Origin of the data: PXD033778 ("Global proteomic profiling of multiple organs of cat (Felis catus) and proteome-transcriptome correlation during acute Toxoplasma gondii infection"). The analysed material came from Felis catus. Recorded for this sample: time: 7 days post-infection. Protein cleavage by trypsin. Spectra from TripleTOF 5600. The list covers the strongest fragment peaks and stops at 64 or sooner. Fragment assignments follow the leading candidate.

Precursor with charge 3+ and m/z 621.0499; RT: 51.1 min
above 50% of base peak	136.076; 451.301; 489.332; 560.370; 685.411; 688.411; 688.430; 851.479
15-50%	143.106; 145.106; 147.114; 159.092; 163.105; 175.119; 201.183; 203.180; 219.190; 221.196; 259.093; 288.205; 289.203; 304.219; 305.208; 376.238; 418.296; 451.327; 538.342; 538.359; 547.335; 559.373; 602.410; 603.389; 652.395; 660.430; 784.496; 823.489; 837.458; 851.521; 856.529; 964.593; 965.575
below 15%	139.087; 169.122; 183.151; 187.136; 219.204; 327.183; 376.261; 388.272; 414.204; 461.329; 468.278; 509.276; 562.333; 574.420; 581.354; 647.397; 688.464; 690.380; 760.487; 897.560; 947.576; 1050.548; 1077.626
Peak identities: 136.076 Y immonium, 451.327 y1, 489.332 b2, 538.342 y2, 560.370 b3, 660.430 a4, 685.411 y3, 688.430 b4, 784.496 y4, 851.479 b5, 897.560 y5, 964.593 b6
First choice: (+304.21)-ALAQYLLVFSK(+304.21) [probable, 95%]
Elemental formula: C75[13C]14H145N19[15N]2O21
Calculated mass: 1860.1334 Da
Mass error: -3.0 ppm
Matched intensity: 35%
Backbone bonds with an ion: 9 of 10
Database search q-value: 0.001
From protein: Huntingtin (HTT, A0ABI7ZN57)
Location: 2214-2224
Order not shown by the fragments: A1-L2